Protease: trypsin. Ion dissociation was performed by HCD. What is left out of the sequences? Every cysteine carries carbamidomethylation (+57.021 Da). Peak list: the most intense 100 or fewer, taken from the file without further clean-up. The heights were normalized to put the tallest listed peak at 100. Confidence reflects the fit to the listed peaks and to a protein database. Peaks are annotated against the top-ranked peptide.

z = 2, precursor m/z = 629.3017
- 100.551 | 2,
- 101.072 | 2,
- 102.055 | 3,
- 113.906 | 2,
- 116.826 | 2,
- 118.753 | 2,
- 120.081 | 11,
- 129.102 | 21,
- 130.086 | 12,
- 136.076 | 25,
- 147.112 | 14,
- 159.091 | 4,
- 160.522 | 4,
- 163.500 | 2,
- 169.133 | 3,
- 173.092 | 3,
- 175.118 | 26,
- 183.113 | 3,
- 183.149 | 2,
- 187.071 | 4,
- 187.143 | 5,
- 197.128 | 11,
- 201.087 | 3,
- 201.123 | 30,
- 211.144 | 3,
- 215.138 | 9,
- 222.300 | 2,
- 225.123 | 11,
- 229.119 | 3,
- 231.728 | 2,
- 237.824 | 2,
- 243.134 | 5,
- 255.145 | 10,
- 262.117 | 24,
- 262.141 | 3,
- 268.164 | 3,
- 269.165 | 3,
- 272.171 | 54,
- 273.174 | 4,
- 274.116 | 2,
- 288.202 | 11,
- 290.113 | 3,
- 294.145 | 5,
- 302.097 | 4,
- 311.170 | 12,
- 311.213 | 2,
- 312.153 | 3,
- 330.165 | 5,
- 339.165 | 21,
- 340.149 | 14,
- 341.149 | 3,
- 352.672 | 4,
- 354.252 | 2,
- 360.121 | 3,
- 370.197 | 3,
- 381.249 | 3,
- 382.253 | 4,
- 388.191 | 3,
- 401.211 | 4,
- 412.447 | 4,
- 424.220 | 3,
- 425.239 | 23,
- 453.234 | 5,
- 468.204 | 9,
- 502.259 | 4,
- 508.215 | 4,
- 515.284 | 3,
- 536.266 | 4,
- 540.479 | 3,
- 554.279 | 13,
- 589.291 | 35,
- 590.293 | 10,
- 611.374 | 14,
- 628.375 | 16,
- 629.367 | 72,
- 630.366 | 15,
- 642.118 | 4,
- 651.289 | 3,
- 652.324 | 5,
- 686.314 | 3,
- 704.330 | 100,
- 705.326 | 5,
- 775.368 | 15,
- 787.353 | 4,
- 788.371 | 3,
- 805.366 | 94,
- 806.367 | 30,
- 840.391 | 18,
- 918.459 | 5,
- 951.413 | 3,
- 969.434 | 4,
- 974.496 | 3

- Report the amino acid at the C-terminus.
  Arginine, symbol R.

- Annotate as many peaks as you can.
  y1+ +R 175.118 | y2+ +P 272.171 | y3+ +E 401.211 | y4+ +T 502.259 | y5+ +S 589.291 | y7+ +TD 805.366 | y8+ +I 918.459 | b2+ +[Gln->pyro-Glu]-QL 225.123 | b3+ +D 340.149 | b4+ +I 453.234 | b5+ +T 554.279 | y2-NH3+ 255.145 | y6-H2O+ 686.314 | y7-H2O+ 787.353 | b5-H2O+ 536.266 | b6-H2O+ 651.289 | a2+ 197.128 | a3+ 312.153 | a4+ 425.239 | int. IT-CO 187.143 | int. LD-CO 201.123 | int. IT 215.138 | int. LD 229.119 | int. DIT 330.165 | Q immonium 101.072 | E immonium 102.055 | y2+ 13C 273.174 | b3+ 13C 341.149 | y5+ 13C 590.293 | y7+ 13C 806.367

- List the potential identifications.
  {"[Gln->pyro-Glu]-QLDITDSTEPR": "almost certain, 99%"}